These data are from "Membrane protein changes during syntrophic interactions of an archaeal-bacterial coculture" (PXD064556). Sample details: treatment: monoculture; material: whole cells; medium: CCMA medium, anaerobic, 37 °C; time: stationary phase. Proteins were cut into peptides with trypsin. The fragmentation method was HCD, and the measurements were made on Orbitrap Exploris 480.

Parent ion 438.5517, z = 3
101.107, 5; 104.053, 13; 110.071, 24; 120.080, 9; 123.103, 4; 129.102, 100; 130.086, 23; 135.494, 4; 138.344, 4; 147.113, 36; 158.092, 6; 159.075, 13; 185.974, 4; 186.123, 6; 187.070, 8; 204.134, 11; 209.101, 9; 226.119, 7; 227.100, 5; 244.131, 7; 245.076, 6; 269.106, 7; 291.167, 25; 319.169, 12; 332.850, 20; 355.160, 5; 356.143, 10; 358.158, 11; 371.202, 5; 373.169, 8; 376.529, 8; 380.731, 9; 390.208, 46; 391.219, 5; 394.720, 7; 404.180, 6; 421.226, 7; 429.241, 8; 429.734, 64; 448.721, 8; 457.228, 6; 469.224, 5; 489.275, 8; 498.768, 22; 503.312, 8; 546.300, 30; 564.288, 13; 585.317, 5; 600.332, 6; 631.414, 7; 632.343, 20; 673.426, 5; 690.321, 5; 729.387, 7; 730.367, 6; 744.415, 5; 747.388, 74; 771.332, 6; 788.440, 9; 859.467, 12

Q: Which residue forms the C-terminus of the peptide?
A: Arginine (R).

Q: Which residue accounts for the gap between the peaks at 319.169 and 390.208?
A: Delta = 71.039; match: alanine (A) (residue mass 71.037).

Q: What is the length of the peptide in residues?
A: A total of 14 residues.

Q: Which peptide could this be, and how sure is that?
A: DAMHAGGKGVASGR 0.99

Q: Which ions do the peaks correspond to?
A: 319.169 (y(3)) | 390.208 (y(4)) | 489.275 (y(5)) | 546.300 (y(6)) | 788.440 (y(9)) | 394.720 (y(9)(2+)) | 859.467 (y(10)) | 498.768 (y(11)(2+)) | 332.850 (y(11)(3+)) | 564.288 (y(12)(2+)) | 376.529 (y(12)(3+)) | 187.070 (b(2)) | 158.092 (y(1)-NH3) | 404.180 (b(9)-H2O(2+)) | 159.075 (a(2)) | 101.107 (imm K) | 104.053 (imm M) | 110.071 (imm H)
Probable second peptide in the scan: KDEIVSGK (2+), giving 147.113 (y(1)) | 204.134 (y(2)) | 291.167 (y(3)) | 373.169 (b(3)) | 585.317 (b(5)) | 747.388 (y(7))